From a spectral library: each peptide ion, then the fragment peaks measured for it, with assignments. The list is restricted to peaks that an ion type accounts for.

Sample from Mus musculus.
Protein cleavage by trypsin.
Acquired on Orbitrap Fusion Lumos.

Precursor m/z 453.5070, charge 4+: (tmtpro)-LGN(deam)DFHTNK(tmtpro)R
110.071 <883> imm. H
112.087 <33> imm. R-NH3
120.081 <843> imm. F
158.092 <37> y1-NH3
173.055 <62> GN(deam) internal
175.119 <235> y1
203.066 <25> N(deam)D-CO internal
231.061 <94> N(deam)D internal
239.116 <23> HT internal
257.139 <89> FH-CO internal
285.134 <224> FH internal
288.082 <71> GN(deam)D internal
304.211 <69> y2++
305.214 <880> cleaved tag
390.304 <195> a1
400.160 <33> DFH internal
402.754 <32> y4-H2O++
418.298 <551> b1
475.319 <404> b2
590.346 <318> b3
590.395 <36> y2-NH3
677.378 <51> a4
687.357 <23> b4-H2O
704.437 <27> y3-NH3
705.373 <950> b4
721.463 <133> y3
822.511 <978> y4
824.445 <126> a5
852.440 <162> b5
941.559 <348> y5-H2O
959.570 <999> y5
1088.629 <99> y6-H2O
1106.638 <448> y6
1203.654 <39> y7-H2O
1221.664 <310> y7
1318.679 <32> y8-H2O
1336.691 <127> y8
1375.702 <66> y9-H2O
1393.713 <317> y9
Confidence: 99%